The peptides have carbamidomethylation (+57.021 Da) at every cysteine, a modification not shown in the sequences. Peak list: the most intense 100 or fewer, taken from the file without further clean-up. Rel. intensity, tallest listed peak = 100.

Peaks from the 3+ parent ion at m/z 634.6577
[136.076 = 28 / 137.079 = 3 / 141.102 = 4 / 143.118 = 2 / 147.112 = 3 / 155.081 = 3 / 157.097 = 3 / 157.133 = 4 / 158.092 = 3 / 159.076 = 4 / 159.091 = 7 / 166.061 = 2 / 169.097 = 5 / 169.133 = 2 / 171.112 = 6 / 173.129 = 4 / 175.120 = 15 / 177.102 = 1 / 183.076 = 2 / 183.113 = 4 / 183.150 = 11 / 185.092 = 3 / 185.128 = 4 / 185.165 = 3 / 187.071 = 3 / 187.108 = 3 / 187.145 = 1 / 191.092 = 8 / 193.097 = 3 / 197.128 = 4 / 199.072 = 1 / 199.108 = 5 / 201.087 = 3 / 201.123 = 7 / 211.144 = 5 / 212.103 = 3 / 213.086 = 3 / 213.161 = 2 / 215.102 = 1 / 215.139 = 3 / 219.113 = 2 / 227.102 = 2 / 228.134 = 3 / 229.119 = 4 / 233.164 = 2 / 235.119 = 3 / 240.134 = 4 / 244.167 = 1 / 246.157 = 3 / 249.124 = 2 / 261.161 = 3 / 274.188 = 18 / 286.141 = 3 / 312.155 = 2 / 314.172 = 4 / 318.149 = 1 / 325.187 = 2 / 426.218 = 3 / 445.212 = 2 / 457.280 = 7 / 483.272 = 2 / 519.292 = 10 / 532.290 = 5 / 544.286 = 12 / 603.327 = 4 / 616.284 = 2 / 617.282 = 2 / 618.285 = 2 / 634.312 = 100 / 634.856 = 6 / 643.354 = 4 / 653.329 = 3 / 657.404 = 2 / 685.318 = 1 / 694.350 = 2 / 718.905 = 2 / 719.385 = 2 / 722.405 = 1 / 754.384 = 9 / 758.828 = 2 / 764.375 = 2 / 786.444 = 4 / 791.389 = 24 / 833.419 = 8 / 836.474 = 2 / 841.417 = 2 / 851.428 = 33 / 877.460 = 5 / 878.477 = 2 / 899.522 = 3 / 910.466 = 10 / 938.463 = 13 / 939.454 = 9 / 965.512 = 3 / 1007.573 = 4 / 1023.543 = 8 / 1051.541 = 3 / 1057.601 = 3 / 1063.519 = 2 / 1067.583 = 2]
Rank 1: RLFDAMGFLPTYTDVR
Assignment confidence: 99%
Molecular formula: C87H132N22O24S | Precursor mass error: +0.4 ppm | Explained intensity: 32% | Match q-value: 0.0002 | Source protein: ABC transporter-binding protein (SRIMR7_25510, A0ABY3Z5F7) | Neutral mass: 1900.951 Da | Residues whose order the peaks leave open: R1-D4, M6-G7, P10-T11, Y12-D14
Peak identities: 136.08 = imm. Y; 137.08 = imm. Y M+1; 158.09 = y1-NH3; 175.12 = y1; 274.19 = y2; 426.22 = y7²⁺; 532.29 = b4; 603.33 = b5; 653.33 = y5; 791.39 = b7; 833.42 = y7-H2O; 851.43 = y7; 910.47 = a8; 938.46 = b8; 1023.54 = a9; 1051.54 = b9

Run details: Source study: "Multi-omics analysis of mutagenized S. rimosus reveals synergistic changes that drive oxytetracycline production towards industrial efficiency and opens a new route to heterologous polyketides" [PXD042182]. The sample derives from Streptomyces rimosus subsp. rimosus. Conditions of this sample: material: cells. The digesting enzyme was trypsin. Mass spectrometer used: Q Exactive HF. Peaks come from MaxQuant's processed lists, in which most multiply charged fragments are given as 1+.